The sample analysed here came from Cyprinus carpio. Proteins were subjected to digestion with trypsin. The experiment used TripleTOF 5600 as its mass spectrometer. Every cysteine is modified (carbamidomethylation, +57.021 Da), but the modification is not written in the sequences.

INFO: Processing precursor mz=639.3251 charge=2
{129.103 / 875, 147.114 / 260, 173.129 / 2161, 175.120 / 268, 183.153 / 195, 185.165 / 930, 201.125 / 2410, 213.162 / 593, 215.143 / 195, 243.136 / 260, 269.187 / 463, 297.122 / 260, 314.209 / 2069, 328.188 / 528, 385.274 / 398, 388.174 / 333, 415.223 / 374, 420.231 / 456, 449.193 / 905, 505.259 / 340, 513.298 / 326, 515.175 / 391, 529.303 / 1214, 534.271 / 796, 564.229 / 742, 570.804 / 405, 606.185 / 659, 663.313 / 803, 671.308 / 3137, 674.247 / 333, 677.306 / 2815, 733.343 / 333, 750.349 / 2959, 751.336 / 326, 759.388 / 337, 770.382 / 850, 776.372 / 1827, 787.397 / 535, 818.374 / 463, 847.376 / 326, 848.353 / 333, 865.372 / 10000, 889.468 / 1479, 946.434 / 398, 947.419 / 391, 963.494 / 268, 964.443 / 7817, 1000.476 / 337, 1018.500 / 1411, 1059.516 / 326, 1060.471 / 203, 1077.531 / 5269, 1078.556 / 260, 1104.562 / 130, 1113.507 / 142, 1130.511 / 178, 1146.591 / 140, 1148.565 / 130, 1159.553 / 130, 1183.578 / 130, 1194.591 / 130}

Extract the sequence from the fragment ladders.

The uncharged mass of the precursor at m/z 639.3251 (2+) is 1276.636 Da.

Take water plus a proton (19.018) as the start and read the y series from the C-terminus:
y1 147.114: +128.096 = K
y3 420.231: +273.117 = a gap that fits C(+57.02) + L/I, or S + W (order open)
y4 534.271: +114.040 = N
y5 663.313: +129.042 = E
y6 750.349: +87.036 = S
y7 865.372: +115.023 = D
y8 964.443: +99.071 = V
y9 1077.531: +113.088 = L/I
Remainder from the last y ion to MH+: 200.11 = a gap that fits L/I + S, or T + V (order open)

b ladder as read from the N-terminus, with a proton (1.007) as the base:
b2 201.125: +200.118 = a gap that fits L/I + S, or T + V (order open)
b3 314.209: +113.084 = L/I

These singly charged ions give only part of the sequence: [200.118 Da]LVDSEN[273.117 Da]K. Any L could be I.

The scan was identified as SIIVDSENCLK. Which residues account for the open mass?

200.118: SI, 200.116 by calculation
273.117: C[Carbamidomethyl]L, 273.115 by calculation
Calculated mass 1276.633 Da; observed 1276.636 Da.

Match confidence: near certain
Interpreted peaks:
y1-H2O: 129.103
y1: 147.114
a2: 173.129
internal IV-CO: 185.165
b2: 201.125
internal IV: 213.162
b3: 314.209
internal IVD: 328.188
internal IVDS: 415.223
y3: 420.231
y4: 534.271
y5: 663.313
y6: 750.349
y7-H2O: 847.376
y7-NH3: 848.353
y7: 865.372
y8-H2O: 946.434
y8-NH3: 947.419
y8: 964.443
y9-H2O: 1059.516
y9: 1077.531